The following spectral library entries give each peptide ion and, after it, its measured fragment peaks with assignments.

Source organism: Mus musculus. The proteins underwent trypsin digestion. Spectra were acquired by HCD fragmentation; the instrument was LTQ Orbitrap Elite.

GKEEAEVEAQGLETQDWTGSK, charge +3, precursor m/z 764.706
129.104,"793" (y(1)-H2O+)
134.995,"170"
143.120,"226" (GL-CO internal)
147.115,"210" (y(1)+)
160.045,"229"
171.115,"147" (GL internal)
176.022,"303"
178.056,"999"
186.126,"150" (b(2)+)
187.045,"267"
194.033,"136"
200.105,"219" (AQ internal)
201.090,"204" (EA internal)
201.126,"179" (EV-CO internal)
203.022,"240"
210.028,"806"
212.044,"260"
229.121,"184" (EV internal)
260.045,"174"
276.022,"152"
286.170,"191"
291.170,"420" (y(3)+)
300.160,"152" (AEV internal)
392.219,"522" (y(4)+)
452.226,"346"
476.252,"160"
578.301,"410" (y(5)+)
644.297,"288" (b(6)+)
693.328,"465" (y(6)+)
743.369,"298" (b(7)+)
804.360,"158" (y(7)-NH3+)
821.386,"303" (y(7)+)
872.408,"294" (b(8)+)
903.445,"377"
922.439,"799" (y(8)+)
943.450,"190" (b(9)+)
1033.474,"219" (y(9)-H2O+)
1051.482,"677" (y(9)+)
1128.531,"290" (b(11)+)
1221.590,"422" (y(11)+)
Probability: 90%